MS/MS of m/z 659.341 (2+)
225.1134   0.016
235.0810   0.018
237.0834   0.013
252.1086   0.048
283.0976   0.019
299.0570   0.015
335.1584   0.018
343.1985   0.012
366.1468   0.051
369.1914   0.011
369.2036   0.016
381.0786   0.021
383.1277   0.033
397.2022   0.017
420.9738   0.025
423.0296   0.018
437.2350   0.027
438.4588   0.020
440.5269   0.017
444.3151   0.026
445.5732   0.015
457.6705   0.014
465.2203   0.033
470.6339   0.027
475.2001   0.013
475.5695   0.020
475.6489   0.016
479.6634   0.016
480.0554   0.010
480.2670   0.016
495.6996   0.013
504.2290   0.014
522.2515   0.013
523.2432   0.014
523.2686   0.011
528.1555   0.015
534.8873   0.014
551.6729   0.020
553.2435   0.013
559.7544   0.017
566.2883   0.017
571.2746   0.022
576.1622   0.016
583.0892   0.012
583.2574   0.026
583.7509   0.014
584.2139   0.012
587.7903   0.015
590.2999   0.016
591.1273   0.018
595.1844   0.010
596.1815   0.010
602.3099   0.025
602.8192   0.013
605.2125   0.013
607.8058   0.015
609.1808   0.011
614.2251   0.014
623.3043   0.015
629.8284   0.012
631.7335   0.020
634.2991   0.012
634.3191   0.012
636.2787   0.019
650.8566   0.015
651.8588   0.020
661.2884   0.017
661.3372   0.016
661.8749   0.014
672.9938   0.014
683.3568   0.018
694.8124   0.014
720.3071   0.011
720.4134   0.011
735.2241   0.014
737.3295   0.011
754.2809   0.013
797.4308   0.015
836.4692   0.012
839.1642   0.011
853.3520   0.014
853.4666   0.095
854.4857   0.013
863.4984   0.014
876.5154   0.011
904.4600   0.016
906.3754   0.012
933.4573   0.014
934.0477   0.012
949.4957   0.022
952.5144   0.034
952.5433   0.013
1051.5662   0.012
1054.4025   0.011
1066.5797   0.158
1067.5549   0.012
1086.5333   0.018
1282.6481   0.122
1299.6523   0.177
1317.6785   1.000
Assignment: NHNVGLLNSHGR
How sure: 0.99
Competing matches: n/a
Molecular formula: C54H88N22O17
Intensity explained: 49%
Source protein: Uronate isomerase (uxaC, B8H5V4)
Protein's organism: Caulobacter vibrioides
Peaks accounted for: b2-NH3 at 235.0810; b2 at 252.1086; b3 at 366.1468; y3 at 369.2036; b4 at 465.2203; b5-H2O at 504.2290; b5 at 522.2515; y5-NH3 at 553.2435; y11²⁺ at 602.3099; y6 at 683.3568; y8 at 853.4666; b9 at 949.4957; y9 at 952.5433; y10 at 1066.5797; b10 at 1086.5333; precursor at 1317.6785

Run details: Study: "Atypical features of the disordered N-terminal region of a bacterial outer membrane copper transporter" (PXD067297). Organism: Caulobacter vibrioides NA1000. Sample conditions: strain: NA1000; medium: PYE. Digestion: trypsin. Instrument: timsTOF Pro.